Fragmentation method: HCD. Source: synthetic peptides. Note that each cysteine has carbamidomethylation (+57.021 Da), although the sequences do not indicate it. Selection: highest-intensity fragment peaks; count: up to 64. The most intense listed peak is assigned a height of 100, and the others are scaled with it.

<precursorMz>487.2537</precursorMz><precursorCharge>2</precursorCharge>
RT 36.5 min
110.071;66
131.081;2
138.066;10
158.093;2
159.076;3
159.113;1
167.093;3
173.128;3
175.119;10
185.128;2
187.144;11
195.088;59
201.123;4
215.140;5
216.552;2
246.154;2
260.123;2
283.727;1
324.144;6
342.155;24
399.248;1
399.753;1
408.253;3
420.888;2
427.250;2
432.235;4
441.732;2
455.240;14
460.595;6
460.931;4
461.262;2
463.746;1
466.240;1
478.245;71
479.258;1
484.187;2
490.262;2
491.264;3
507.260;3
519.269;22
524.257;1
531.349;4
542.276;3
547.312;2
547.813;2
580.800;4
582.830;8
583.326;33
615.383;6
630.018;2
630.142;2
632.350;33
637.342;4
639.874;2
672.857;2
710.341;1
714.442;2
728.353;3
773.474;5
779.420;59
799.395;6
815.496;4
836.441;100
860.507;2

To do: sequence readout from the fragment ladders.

Precursor: m/z 487.2537; charge: 2+; neutral mass: 972.493 Da.

y series | from C-terminus | start H2O + H+ (19.018):
y1 175.119: +156.101 = R
y2 246.154: +71.035 = A
y3 432.235: +186.081 = W
y4 519.269: +87.034 = S
y5 632.350: +113.081 = L/I
y6 779.420: +147.070 = F
y7 836.441: +57.021 = G
Remaining mass between the last y ion and MH+: 137.06 = H

b series, read from the N-terminus, beginning at a proton (1.007):
b2 195.088: +194.081 = a gap that fits G + H (order open)
b3 342.155: +147.067 = F
b4 455.240: +113.085 = L/I
b5 542.276: +87.036 = S
b6 728.353: +186.077 = W
b7 799.395: +71.042 = A
Taking water and the last b ion from MH+ leaves 156.09 = R

Peptide match HGFLSWAR; calc. mass 972.493 Da. These steps cannot tell L from I.

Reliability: near certain
Peaks accounted for: imm. H at 110.071 | y(1)-NH3 at 158.093 | a(2) at 167.093 | internal LS-CO at 173.128 | y(1) at 175.119 | b(2) at 195.088 | internal LS at 201.123 | y(2) at 246.154 | b(3)-H2O at 324.144 | b(3) at 342.155 | y(3) at 432.235 | b(4) at 455.240 | precursor-H2O^2 at 478.245 | y(4) at 519.269 | b(5)-H2O at 524.257 | b(5) at 542.276 | y(5) at 632.350 | b(6)-H2O at 710.341 | b(6) at 728.353 | y(6) at 779.420 | b(7) at 799.395 | y(7) at 836.441